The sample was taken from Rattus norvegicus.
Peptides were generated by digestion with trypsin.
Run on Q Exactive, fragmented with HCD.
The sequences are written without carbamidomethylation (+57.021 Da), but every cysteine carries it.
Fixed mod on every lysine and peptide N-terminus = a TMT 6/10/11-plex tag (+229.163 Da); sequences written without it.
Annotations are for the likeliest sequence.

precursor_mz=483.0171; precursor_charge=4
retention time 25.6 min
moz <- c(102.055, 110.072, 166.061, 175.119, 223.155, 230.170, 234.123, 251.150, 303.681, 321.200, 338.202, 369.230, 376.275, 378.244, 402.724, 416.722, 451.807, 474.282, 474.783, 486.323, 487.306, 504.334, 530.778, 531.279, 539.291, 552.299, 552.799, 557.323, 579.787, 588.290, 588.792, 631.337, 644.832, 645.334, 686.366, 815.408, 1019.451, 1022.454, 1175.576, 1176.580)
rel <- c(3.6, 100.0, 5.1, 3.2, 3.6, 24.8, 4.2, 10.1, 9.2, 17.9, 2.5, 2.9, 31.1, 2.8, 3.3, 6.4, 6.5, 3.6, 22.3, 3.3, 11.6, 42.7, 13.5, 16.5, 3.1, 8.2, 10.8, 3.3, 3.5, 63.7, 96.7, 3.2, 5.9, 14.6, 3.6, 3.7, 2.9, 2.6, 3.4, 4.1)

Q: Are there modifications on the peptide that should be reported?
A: No, there is none to report.

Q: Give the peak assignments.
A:
immonium E 102.055
immonium H 110.072
internal-LH-28 223.155
whole tag 230.170
internal-LH 251.150
y3^2 321.200
y4-17^2 369.230
y1 376.275
b5^2 416.722
y2-18 486.323
y2-17 487.306
y2 504.334
b7^2 530.778
b7^2 M+1 531.279
b3-17 557.323
b8^2 588.290
b9^2 644.832
b4-17 686.366
b5-17 815.408
b8 1175.576
b8 M+1 1176.580

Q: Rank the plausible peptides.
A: TSREEIDDLHQK (99%)

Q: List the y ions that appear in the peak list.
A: y1, y2 and y3.

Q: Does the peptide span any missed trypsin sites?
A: Missed after R3; count 1.

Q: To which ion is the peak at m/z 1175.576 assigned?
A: The ion observed at m/z 1175.576 is b8. It represents the first 8 residues (TSREEIDD), charge 1+.